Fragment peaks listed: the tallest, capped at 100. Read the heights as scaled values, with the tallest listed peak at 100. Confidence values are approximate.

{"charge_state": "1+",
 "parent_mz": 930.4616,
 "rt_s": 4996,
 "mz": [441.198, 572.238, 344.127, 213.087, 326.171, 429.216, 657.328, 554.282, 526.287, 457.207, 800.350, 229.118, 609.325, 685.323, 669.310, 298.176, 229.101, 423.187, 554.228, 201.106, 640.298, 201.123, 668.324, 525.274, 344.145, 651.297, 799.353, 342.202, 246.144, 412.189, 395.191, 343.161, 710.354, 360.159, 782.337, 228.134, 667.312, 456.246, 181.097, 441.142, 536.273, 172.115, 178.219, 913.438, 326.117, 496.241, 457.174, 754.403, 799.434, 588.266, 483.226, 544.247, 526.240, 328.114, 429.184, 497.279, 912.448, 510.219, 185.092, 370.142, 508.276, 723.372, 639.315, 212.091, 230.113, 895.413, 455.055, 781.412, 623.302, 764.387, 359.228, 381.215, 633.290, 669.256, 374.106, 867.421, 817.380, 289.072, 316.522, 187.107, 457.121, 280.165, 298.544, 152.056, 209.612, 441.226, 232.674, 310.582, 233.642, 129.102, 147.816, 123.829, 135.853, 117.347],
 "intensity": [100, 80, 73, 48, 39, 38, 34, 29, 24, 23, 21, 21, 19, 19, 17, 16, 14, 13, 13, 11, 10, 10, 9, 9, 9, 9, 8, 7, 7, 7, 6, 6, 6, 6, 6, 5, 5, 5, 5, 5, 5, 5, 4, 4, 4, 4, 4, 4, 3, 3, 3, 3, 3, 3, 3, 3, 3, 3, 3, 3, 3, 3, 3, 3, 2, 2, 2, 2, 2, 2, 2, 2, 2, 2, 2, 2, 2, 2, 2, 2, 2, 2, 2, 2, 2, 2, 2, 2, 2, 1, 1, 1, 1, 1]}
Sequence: MPDIDLNL
ID confidence: tentative
Also possible: MPDLDLNL, tentative
The I/L forms fit the peaks equally well.
Neutral mass: 929.454 Da
Peaks accounted for, taking the likeliest candidate: 441.198 (internal PDID) | 572.238 (b5+) | 344.127 (b3+) | 326.171 (internal PDI) | 429.216 (a4+) | 657.328 (a6+) | 554.282 (internal PDIDL) | 457.207 (b4+) | 685.323 (b6+) | 229.101 (b2+) | 554.228 (b5-H2O+) | 201.106 (a2+) | 668.324 (internal PDIDLN) | 344.145 (internal DID) | 799.353 (b7+) | 342.202 (internal IDL) | 246.144 (y2+) | 343.161 (internal DLN) | 782.337 (b7-NH3+) | 228.134 (y2-H2O+) | 667.312 (b6-H2O+) | 456.246 (y4-H2O+) | 913.438 (prec-NH3+) | 799.434 (y7+) | 912.448 (prec-H2O+) | 781.412 (y7-H2O+) | 359.228 (y3+)

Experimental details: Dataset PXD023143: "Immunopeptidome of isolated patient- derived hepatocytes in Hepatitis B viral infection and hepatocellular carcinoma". Sample from Homo sapiens. HLA-I immunoprecipitation from isolated hepatocytes; peptides eluted with 0.15% TFA, 10 kDa filtered, C18/HLB desalted; nanoLC (50 cm C18, 2 h gradient) on Orbitrap Fusion Lumos, positive mode, DDA with HCD fragmentation. Conditions of this sample: extract: HLA-I bound peptides (immunoprecipitation). Proteolytic digestion was not part of the sample preparation. Peptides were fragmented with HCD and the spectra were recorded on Orbitrap Fusion Lumos.